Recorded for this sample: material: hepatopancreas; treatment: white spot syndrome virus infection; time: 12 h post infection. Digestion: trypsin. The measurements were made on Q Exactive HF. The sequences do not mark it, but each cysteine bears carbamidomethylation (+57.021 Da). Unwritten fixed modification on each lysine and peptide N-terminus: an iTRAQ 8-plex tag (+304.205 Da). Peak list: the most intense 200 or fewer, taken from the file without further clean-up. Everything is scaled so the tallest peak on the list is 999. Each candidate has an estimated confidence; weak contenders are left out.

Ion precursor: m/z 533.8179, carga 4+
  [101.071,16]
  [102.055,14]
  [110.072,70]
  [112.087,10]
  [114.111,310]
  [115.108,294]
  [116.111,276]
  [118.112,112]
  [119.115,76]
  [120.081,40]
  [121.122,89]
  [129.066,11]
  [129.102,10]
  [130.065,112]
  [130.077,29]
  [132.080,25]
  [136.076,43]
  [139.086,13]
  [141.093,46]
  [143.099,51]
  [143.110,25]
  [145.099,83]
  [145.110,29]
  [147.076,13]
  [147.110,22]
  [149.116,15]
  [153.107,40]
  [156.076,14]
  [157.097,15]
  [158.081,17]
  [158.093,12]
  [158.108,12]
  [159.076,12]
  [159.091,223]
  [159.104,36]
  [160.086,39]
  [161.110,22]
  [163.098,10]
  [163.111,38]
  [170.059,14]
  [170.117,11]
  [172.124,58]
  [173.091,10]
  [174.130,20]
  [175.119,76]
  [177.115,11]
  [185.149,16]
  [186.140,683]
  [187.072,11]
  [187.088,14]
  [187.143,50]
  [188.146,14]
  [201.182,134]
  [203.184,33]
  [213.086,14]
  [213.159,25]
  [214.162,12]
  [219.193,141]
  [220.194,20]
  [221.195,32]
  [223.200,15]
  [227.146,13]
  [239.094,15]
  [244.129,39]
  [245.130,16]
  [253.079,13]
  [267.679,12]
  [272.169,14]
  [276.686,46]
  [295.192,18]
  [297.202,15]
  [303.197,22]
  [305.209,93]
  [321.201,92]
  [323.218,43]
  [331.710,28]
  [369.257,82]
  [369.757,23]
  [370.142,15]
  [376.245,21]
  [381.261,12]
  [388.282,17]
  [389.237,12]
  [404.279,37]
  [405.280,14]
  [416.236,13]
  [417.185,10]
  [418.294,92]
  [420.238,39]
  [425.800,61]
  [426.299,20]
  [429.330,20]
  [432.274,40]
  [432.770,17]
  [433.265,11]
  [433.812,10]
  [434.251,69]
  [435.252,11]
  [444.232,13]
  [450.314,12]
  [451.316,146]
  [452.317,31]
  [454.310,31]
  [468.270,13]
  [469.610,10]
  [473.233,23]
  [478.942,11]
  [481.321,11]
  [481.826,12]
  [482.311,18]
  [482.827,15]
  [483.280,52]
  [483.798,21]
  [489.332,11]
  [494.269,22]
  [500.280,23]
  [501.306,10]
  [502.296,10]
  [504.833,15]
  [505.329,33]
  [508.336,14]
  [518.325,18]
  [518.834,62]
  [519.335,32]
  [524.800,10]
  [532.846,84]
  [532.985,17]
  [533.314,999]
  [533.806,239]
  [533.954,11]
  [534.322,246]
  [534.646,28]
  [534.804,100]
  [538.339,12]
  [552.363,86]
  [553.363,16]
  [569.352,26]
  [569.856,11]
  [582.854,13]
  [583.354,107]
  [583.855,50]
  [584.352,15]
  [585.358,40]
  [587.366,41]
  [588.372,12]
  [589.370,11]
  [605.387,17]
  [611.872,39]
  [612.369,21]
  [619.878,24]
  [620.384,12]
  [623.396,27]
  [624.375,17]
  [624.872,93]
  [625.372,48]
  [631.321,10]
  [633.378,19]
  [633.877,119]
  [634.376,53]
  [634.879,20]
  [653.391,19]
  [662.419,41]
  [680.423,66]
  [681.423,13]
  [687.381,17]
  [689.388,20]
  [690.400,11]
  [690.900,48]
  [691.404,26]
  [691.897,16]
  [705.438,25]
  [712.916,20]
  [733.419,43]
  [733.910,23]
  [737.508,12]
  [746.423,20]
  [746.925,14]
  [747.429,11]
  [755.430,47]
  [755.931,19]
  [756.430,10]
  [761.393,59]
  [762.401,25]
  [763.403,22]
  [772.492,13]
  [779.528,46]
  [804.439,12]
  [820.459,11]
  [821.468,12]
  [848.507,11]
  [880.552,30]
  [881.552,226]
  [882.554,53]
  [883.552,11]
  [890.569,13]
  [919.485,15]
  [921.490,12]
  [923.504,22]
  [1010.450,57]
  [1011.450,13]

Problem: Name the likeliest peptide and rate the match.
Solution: KIGEETWGATK (confidence 99%)

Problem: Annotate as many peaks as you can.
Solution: 102.06: Imm-E, 114.11: reporter, 115.11: reporter, 116.11: reporter, 118.11: reporter, 119.12: reporter, 121.12: reporter, 159.09: Imm-W, 267.68: y2-H2O++, 276.69: y2++, 303.20: y3-H2O++, 305.21: intact tag, 331.71: y4-H2O++, 369.26: b1++, 369.76: b1++ iso1, 425.80: b2++, 426.30: b2++ iso1, 451.32: y1, 452.32: y1 iso1, 454.31: b3++, 518.83: b4++, 519.34: b4++ iso1, 552.36: y2, 553.36: y2 iso1, 583.35: b5++, 583.86: b5++ iso1, 584.35: b5++ iso2, 605.39: y3-H2O, 623.40: y3, 624.87: b6-H2O++, 625.37: b6-H2O++ iso1, 633.88: b6++, 634.38: b6++ iso1, 634.88: b6++ iso2, 662.42: y4-H2O, 680.42: y4, 681.42: y4 iso1, 737.51: b1, 746.42: b8-H2O++, 746.93: b8-H2O++ iso1, 747.43: b8-H2O++ iso2, 755.43: b8++, 755.93: b8++ iso1, 756.43: b8++ iso2

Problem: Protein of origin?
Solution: Calreticulin (C7M84_018666, A0A3R7PYG5), residues 339 to 349 (shared; other genes: 1).

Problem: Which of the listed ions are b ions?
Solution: b1, b2, b3, b4, b5, b6 and b8.